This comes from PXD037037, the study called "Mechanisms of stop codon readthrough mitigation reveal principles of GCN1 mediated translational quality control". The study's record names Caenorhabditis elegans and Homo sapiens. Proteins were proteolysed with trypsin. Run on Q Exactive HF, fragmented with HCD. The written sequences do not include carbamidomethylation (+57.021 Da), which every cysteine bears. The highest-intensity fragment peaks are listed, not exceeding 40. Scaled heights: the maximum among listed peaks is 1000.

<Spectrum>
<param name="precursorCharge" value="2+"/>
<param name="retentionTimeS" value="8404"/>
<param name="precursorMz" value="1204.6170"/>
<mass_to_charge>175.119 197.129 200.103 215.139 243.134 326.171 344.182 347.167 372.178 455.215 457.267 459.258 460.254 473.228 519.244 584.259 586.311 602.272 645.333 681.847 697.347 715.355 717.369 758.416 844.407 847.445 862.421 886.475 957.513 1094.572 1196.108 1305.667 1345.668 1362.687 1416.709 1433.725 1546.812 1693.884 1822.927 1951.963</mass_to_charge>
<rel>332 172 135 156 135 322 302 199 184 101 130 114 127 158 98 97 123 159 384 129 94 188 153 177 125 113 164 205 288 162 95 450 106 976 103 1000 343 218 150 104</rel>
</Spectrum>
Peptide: LTELEEFIAGPNHAQIGQIGDR
Estimated confidence: very high
Alternative assignments: none
Theoretical neutral mass: 2407.2132 Da | Precursor mass error: +2.6 ppm | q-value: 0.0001 | Protein: Probable clathrin heavy chain 1 (chc-1, P34574) | Precursor neutral mass: 2407.219 Da | Order not fixed by the main ion series: L1-T2, P11-N12, G17-Q18, G20-D21
Peak annotations: 175.12 [y1], 347.17 [y3], 460.25 [y4], 645.33 [y6], 758.42 [y7], 886.48 [y8], 957.51 [y9], 1094.57 [y10], 1305.67 [y12], 1362.69 [y13], 681.85 [y13++], 1433.73 [y14], 717.37 [y14++], 1546.81 [y15], 1693.88 [y16], 847.45 [y16++], 1822.93 [y17], 1951.96 [y18], 215.14 [b2], 344.18 [b3], 457.27 [b4], 586.31 [b5], 715.36 [b6], 862.42 [b7], 1345.67 [y13-NH3], 1416.71 [y14-NH3], 197.13 [b2-H2O], 326.17 [b3-H2O], 697.35 [b6-H2O], 844.41 [b7-H2O], 1196.11 [p-NH3++], 200.10 [int(AQ)], 243.13 [int(EL)], 372.18 [int(ELE)], 473.23 [int(TELE)], 519.24 [int(LEEF)]